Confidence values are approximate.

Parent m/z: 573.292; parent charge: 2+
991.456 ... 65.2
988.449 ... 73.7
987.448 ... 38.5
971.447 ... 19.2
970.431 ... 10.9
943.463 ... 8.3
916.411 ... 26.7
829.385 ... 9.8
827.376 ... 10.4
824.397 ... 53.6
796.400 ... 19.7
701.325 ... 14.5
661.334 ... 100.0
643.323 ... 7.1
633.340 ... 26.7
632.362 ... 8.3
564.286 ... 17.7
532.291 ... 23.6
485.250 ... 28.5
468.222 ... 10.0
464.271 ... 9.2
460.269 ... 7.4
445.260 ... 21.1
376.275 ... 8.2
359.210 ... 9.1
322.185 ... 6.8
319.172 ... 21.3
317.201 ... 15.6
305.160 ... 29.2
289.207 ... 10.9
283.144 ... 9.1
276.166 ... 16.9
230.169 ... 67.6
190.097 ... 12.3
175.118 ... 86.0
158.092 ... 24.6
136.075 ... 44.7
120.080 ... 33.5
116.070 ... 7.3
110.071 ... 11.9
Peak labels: Imm-F (120.080), Imm-Y (136.075), y1-NH3 (158.092), y1 (175.118), tag ion (230.169), a1 (289.207), y2-NH3 (305.160), b1 (317.201), y2 (322.185), b2 (445.260), y3-NH3 (468.222), y3 (485.250), b3 (532.291), precursor-H2O^2+ (564.286), a4 (633.340), b4-H2O (643.323), b4 (661.334), y5 (701.325), a5 (796.400), b5 (824.397), y6 (829.385)
Plausible peptides:
#1 [TMT6plex]-SQSEYFR (prob. 99%)
PTMs: a TMT 6/10/11-plex tag on the N-terminus
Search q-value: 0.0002
Order not shown by the fragments: none

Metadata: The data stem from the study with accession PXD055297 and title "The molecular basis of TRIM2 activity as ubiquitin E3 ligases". The study covers Homo sapiens and Mus musculus. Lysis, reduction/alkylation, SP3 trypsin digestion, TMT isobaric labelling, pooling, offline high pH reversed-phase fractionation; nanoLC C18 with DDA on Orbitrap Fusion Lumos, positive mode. Experimental condition: method: TMT isobaric labelling, high pH reversed-phase fractionation, nanoLC-MS/MS DDA; fraction: fraction 7. Digested with trypsin. Fragmentation = HCD.